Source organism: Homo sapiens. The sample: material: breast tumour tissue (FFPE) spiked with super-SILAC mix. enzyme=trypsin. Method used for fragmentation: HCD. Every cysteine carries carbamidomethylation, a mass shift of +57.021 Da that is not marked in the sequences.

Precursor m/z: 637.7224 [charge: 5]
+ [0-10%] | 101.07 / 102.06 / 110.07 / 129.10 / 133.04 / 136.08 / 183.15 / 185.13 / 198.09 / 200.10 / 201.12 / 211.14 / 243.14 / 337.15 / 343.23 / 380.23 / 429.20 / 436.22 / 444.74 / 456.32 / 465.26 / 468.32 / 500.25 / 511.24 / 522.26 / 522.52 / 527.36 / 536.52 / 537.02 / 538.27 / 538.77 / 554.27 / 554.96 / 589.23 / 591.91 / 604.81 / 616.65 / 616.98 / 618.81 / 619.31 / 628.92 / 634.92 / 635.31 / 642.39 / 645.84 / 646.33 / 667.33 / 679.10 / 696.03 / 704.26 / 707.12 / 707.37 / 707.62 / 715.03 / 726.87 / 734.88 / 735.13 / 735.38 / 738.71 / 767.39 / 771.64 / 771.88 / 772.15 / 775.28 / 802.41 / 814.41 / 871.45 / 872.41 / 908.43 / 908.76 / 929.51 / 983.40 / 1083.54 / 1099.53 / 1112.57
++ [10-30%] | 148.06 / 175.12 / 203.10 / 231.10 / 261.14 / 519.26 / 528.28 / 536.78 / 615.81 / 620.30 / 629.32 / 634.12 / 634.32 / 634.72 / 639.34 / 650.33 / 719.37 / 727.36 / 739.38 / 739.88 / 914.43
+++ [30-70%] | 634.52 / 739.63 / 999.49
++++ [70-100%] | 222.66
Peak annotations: 175.12: y1 +R; 222.66: y3++ +LR; 380.23: y6++ +VTD; 739.38: y12++; 616.65: y15+++ +EQL; 650.33: y16+++ +T; 696.03: y17+++ +H; 715.03: y18+++ +G; 738.71: y19+++ +A; 231.10: b2 +TE; 872.41: b7; 1099.53: b10 +VAG; 618.81: b11++ +H; 914.43: b24+++; 203.10: a2; 634.12: p-H2O^5; 634.32: p-NH3^5; 101.07: imm. Q; 102.06: imm. E; 110.07: imm. H; 619.31: b11++ 13C; 634.52: p-NH3^5 13C; 634.72: p-NH3^5 13C2; 634.92: p-NH3^5 13C3; 739.88: y12++ 13C
Possible identities:
* TEELNREVAGHTEQLQMSRSEVTDLRR (confidence 90%)
Modified residues: none
Molecular formula: C129H218N44O48S
Monoisotopic mass: 3183.5691 Da
Share of listed intensity explained: 42%
Bonds covered: 11 of 26
Protein match: Keratin, type I cytoskeletal 19 (KRT19, P08727)
Residues: 275-301